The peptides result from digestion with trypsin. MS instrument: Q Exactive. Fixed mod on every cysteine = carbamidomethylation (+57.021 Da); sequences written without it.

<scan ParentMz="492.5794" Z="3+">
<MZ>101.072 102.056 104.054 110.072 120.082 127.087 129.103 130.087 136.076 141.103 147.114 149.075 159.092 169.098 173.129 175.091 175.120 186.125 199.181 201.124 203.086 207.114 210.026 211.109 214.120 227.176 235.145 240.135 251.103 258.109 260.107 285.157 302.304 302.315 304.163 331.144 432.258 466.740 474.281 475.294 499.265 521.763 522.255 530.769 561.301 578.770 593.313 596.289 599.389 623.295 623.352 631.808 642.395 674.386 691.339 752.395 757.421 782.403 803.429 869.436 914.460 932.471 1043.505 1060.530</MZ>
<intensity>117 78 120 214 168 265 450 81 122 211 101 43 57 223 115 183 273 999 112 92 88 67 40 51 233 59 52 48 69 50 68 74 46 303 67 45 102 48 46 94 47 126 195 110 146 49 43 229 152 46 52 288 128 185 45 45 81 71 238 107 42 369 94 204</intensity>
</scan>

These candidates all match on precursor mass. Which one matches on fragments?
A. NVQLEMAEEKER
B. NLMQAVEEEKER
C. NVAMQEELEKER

C - NVAMQEELEKER. Per candidate, the matched b and y ions number 6 for A, 4 for B and 14 for C.

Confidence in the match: 0.99
Explained peaks:
101.072 → immonium Q
102.056 → immonium E
104.054 → immonium M
175.091 → internal AM-CO
175.120 → y1+
186.125 → a2+
203.086 → internal AM
214.120 → b2+
258.109 → internal QE
260.107 → internal MQ
285.157 → b3+
304.163 → y2+
331.144 → internal AMQ
432.258 → y3+
466.740 → y7++
521.763 → y8-H2O++
522.255 → y8-NH3++
530.769 → y8++
561.301 → y4+
596.289 → y9++
623.295 → y10-NH3++
631.808 → y10++
674.386 → y5+
803.429 → y6+
914.460 → y7-H2O+
932.471 → y7+
1043.505 → y8-NH3+
1060.530 → y8+